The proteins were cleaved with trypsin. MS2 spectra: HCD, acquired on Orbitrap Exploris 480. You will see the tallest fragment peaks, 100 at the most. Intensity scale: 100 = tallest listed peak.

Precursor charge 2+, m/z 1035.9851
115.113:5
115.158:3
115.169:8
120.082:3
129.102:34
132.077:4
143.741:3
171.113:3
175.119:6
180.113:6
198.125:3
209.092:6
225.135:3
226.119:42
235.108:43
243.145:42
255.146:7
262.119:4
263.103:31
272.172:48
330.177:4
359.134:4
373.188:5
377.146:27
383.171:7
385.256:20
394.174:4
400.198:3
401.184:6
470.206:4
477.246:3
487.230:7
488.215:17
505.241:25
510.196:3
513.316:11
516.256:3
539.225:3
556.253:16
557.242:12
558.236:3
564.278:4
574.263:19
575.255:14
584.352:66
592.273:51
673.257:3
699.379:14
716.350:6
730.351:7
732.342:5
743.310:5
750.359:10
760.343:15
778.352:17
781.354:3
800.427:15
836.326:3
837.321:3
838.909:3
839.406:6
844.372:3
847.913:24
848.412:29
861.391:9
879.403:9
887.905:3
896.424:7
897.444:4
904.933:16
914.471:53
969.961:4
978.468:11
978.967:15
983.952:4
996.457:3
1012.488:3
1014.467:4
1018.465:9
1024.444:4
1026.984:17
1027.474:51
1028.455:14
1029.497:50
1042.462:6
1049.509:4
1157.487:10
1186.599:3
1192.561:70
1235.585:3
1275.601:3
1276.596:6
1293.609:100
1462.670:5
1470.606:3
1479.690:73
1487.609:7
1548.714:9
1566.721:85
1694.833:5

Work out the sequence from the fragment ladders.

The neutral mass of the precursor (m/z 1035.9851, 2+) is 2069.956 Da.

We read the y series from the C-terminus, starting from water plus a proton (19.018):
y1 175.119: +156.101 = R
y2 272.172: +97.053 = P
y3 385.256: +113.084 = L/I
y4 513.316: +128.060 = Q
y5 584.352: +71.036 = A
y6 699.379: +115.027 = D
y7 800.427: +101.048 = T
y8 914.471: +114.044 = N
y9 1029.497: +115.026 = D
y10 1192.561: +163.064 = Y
y11 1293.609: +101.048 = T
y12 1479.690: +186.081 = W
y13 1566.721: +87.031 = S
Difference between MH+ and the last y ion: 504.24 = unidentified residues

From a start of one proton (1.007), the b ions read from the N-terminal end:
b2 263.103: +262.096 = maybe D + F, or M + M; order not shown
b3 377.146: +114.043 = N
b4 505.241: +128.095 = K
b5 592.273: +87.032 = S
b6 778.352: +186.079 = W
b7 879.403: +101.051 = T
b8 1042.462: +163.059 = Y
b9 1157.487: +115.025 = D
b ion 1487.609: +330.122 = unidentified residues

Result: <262.096>NKSWTYDNTDAQLPR, incomplete where a mass is shown. Read L as L or I.

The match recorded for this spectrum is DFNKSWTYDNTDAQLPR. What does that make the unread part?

- DF: calculated 262.095, observed 262.096
Its calculated mass is 2069.944 Da, and the precursor gives 2069.956.

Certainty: very high
Fragment assignments: 120.082 Imm-F | 175.119 y_1 | 235.108 a_2 | 243.145 NK internal | 255.146 y_2-NH3 | 262.119 FN internal | 263.103 b_2 | 272.172 y_2 | 330.177 NKS internal | 359.134 b_3-H2O | 377.146 b_3 | 385.256 y_3 | 477.246 a_4 | 487.230 b_4-H2O | 488.215 b_4-NH3 | 505.241 b_4 | 513.316 y_4 | 516.256 NKSW internal | 564.278 a_5 | 574.263 b_5-H2O | 584.352 y_5 | 592.273 b_5 | 699.379 y_6 | 750.359 a_6 | 760.343 b_6-H2O | 778.352 b_6 | 800.427 y_7 | 838.909 y_14-H2O 2+ | 839.406 y_14-NH3 2+ | 847.913 y_14 2+ | 848.412 y_14 2+ M+1 | 861.391 b_7-H2O | 879.403 b_7 | 896.424 y_15-NH3 2+ | 897.444 y_8-NH3 | 904.933 y_15 2+ | 914.471 y_8 | 969.961 y_16-NH3 2+ | 978.468 y_16 2+ | 978.967 y_16 2+ M+1 | 1014.467 a_8 | 1024.444 b_8-H2O | 1026.984 precursor-H2O 2+ | 1027.474 precursor-NH3 2+ | 1029.497 y_9 | 1042.462 b_8 | 1157.487 b_9 | 1192.561 y_10 | 1275.601 y_11-H2O | 1293.609 y_11 | 1462.670 y_12-NH3 | 1479.690 y_12 | 1487.609 b_12 | 1548.714 y_13-H2O | 1566.721 y_13